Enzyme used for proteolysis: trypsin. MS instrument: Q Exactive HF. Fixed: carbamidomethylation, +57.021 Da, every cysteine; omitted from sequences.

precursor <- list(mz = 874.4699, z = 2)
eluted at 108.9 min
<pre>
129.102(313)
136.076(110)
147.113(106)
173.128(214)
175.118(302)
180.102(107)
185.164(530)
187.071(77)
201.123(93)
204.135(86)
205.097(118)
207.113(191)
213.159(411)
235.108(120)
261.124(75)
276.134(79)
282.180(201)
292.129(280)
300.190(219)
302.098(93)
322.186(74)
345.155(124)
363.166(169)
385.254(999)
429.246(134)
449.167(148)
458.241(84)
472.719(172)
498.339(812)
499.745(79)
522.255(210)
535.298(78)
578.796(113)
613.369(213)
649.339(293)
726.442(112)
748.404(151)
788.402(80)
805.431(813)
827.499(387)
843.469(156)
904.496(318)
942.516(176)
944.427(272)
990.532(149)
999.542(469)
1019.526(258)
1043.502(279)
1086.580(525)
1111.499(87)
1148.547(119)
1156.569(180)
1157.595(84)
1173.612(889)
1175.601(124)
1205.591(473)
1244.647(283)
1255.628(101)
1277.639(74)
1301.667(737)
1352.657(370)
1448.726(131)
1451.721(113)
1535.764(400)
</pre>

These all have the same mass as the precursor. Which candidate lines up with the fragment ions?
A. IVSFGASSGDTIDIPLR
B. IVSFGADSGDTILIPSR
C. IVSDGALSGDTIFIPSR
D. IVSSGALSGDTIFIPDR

A, which is IVSFGASSGDTIDIPLR. The matched b and y ions number 16 for A, 8 for B, 5 for C and 5 for D.

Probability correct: 90%
Ion assignments:
m/z 175.118: y1
m/z 185.164: a2
m/z 205.097: internal FG
m/z 207.113: internal SF-CO
m/z 213.159: b2
m/z 235.108: internal SF
m/z 276.134: internal FGA
m/z 282.180: b3-H2O
m/z 292.129: internal SFG
m/z 300.190: b3
m/z 363.166: internal SFGA
m/z 385.254: y3
m/z 429.246: b4-H2O
m/z 498.339: y4
m/z 578.796: y11-NH3++
m/z 613.369: y5
m/z 726.442: y6
m/z 788.402: b9-H2O
m/z 827.499: y7
m/z 942.516: y8
m/z 999.542: y9
m/z 1086.580: y10
m/z 1156.569: y11-NH3
m/z 1173.612: y11
m/z 1244.647: y12
m/z 1301.667: y13
m/z 1448.726: y14
m/z 1535.764: y15